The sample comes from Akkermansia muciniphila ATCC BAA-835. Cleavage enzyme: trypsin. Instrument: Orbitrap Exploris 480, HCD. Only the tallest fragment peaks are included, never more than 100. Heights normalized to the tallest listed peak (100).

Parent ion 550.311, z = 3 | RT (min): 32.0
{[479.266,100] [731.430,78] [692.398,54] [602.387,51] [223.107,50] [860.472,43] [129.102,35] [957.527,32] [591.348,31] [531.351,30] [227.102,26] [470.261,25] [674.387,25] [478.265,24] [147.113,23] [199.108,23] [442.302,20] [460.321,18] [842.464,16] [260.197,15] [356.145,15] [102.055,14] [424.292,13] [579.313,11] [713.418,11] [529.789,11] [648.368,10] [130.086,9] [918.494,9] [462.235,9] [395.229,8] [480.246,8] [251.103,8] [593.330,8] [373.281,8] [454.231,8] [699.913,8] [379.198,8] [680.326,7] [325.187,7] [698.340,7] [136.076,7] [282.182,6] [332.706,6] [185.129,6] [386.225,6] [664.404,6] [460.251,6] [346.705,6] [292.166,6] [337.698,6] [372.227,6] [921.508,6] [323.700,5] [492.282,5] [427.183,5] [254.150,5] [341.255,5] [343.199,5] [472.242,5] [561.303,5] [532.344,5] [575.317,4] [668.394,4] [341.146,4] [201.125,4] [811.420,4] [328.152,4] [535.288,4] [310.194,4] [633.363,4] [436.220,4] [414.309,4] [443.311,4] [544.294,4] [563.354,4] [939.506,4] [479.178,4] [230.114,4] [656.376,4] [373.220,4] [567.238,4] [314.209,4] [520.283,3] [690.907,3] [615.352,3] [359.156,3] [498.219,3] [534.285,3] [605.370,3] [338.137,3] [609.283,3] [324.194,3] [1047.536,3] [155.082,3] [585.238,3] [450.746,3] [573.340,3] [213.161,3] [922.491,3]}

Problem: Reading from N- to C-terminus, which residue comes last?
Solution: Lysine, K.

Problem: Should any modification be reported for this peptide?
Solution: No modifications to list.

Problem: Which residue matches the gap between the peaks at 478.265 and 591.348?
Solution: That is a gap of 113.083, so it matches leucine or isoleucine (L/I) (residue mass 113.084).

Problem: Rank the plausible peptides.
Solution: SYKVLTPEEAASLIK (confidence 99%)

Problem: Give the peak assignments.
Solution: y1 at 147.113 | y2 at 260.197 | y3 at 373.281 | y5 at 531.351 | y6 at 602.387 | y7 at 731.430 | y8 at 860.472 | y9 at 957.527 | y9 2+ at 479.266 | y10 2+ at 529.789 | y13 2+ at 699.913 | b2 at 251.103 | b3 at 379.198 | b4 at 478.265 | b5 at 591.348 | b6 at 692.398 | b6 2+ at 346.705 | b7 2+ at 395.229 | b8 at 918.494 | b9 at 1047.536 | y1-H2O at 129.102 | y1-NH3 at 130.086 | y4-H2O at 442.302 | y7-H2O at 713.418 | y8-H2O at 842.464 | y9-H2O at 939.506 | y9-H2O 2+ at 470.261 | y13-H2O 2+ at 690.907 | b4-H2O at 460.251 | b5-H2O at 573.340 | b6-H2O at 674.387 | b6-H2O 2+ at 337.698 | b7-H2O 2+ at 386.225 | b8-H2O 2+ at 450.746 | a2 at 223.107 | a5 at 563.354 | a6 at 664.404 | int(TP) at 199.108 | int(SL) at 201.125 | int(VL) at 213.161 | int(PE) at 227.102 | int(AAS) at 230.114 | int(YK) at 292.166 | int(VLT) at 314.209 | int(TPE) at 328.152 | int(PEE-H2O) at 338.137 | int(KVL) at 341.255 | int(AASL) at 343.199 | int(PEE) at 356.145 | int(EAAS) at 359.156 | int(PEEA) at 427.183 | int(PEEAA) at 498.219 | E immonium at 102.055 | Y immonium at 136.076

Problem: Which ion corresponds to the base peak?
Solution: m/z: 479.266 | Ion: y9 2+ | Description: the last 9 residues (PEEAASLIK), charge 2+